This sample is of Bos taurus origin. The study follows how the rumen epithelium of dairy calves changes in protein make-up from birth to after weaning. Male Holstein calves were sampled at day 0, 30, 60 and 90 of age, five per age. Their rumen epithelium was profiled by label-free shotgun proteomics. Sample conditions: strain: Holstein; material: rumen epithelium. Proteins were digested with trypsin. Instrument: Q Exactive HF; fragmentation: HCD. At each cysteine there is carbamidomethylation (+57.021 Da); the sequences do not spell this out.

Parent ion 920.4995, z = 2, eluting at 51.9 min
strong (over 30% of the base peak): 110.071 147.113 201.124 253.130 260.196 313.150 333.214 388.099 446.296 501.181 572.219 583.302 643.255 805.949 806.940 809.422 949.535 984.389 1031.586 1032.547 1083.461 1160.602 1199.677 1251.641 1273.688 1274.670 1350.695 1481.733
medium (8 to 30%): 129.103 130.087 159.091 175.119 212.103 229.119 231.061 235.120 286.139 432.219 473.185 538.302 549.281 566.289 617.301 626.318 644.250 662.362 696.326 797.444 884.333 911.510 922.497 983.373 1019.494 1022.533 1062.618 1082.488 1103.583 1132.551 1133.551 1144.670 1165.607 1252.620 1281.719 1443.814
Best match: TDLTQHILVDDVMVLK [0.99]
Chemical formula: C81H138N20O26S; Monoisotopic mass: 1838.9812 Da; Error: +1.8 ppm; Intensity explained: 25%
Ion assignments: 110.071 -> imm H, 129.103 -> y1-H2O, 130.087 -> y1-NH3, 147.113 -> y1, 260.196 -> y2, 617.301 -> b11-H2O++, 626.318 -> b11++, 696.326 -> b6, 809.422 -> b7, 911.510 -> prec-H2O++, 922.497 -> b8, 1031.586 -> y9, 1144.670 -> y10, 1251.641 -> b11, 1281.719 -> y11, 1350.695 -> b12, 1481.733 -> b13